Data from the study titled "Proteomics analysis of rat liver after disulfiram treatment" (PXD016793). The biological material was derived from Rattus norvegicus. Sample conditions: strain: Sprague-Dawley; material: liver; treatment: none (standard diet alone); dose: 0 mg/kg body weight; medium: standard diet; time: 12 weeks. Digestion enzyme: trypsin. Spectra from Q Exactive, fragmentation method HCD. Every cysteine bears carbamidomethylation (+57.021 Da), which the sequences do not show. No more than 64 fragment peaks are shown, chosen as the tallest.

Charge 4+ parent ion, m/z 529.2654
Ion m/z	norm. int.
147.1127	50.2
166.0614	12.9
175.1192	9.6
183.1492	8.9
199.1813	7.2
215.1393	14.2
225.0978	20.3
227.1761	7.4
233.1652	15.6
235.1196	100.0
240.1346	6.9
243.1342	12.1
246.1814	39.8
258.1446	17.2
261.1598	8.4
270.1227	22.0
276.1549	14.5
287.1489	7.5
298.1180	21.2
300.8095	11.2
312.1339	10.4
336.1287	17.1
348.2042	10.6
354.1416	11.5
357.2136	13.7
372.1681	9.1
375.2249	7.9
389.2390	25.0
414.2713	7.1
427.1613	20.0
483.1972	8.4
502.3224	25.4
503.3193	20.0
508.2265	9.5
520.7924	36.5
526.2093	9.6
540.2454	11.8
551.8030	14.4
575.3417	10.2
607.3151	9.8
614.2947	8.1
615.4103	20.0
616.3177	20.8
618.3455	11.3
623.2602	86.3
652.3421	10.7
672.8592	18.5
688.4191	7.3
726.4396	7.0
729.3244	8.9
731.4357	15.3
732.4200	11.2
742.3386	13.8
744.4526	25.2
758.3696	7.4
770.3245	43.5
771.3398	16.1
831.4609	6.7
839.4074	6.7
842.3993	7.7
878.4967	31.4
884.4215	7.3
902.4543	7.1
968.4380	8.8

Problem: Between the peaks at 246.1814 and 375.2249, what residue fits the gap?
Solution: The distance between the peaks is 129.0435, which fits the residue mass of glutamate (E), 129.0426.

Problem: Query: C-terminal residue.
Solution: Lysine, written K.

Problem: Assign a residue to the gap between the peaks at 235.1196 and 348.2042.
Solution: The match is leucine or isoleucine (L/I): gap 113.0846, residue mass 113.0841.

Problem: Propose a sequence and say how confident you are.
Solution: PHLCDFLESHFLDKEVK - secure, 99%

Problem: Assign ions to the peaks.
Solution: {"y1": 147.1127, "y2": 246.1814, "y3": 375.2249, "y4": 503.3193, "y5": 618.3455, "y6": 731.4357, "y7": 878.4967, "y9^2": 551.8030, "y10^2": 616.3177, "y11^2": 672.8592, "b2": 235.1196, "b3": 348.2042, "b4": 508.2265, "b5": 623.2602, "b5^2": 312.1339, "b6": 770.3245, "y3-H2O": 357.2136, "y10-H2O^2": 607.3151, "a6": 742.3386, "LE-CO internal": 215.1393, "SH internal": 225.0978, "FL-CO internal": 233.1652, "KE-H2O internal": 240.1346, "LE internal": 243.1342, "KE internal": 258.1446, "FL internal": 261.1598, "ESH-H2O internal": 336.1287, "ESH internal": 354.1416, "SHF internal": 372.1681, "HLCD internal": 526.2093}